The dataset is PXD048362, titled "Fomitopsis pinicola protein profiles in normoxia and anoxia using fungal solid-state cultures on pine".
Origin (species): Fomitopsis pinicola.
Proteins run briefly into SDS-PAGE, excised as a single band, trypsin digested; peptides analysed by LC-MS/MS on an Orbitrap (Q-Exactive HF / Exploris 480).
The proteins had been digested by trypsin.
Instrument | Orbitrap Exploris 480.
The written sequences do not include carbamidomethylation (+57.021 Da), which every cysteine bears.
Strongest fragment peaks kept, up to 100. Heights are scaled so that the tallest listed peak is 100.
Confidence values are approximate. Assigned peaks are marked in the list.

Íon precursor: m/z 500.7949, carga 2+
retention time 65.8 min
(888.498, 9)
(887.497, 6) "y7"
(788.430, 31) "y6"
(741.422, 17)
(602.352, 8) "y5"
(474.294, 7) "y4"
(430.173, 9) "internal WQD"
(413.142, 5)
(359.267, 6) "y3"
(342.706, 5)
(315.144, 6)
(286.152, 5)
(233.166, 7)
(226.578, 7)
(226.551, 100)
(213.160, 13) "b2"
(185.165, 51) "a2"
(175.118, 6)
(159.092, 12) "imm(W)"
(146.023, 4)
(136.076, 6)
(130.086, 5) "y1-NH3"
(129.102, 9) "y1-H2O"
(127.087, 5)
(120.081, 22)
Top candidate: IVWQDIVK (0.99)
Formula: C48H77N11O12
Calculated mass: 999.5753 Da
Cleavages seen: 5 of 7
Precursor neutral mass: 999.575 Da
Order not shown by the fragments: I6-K8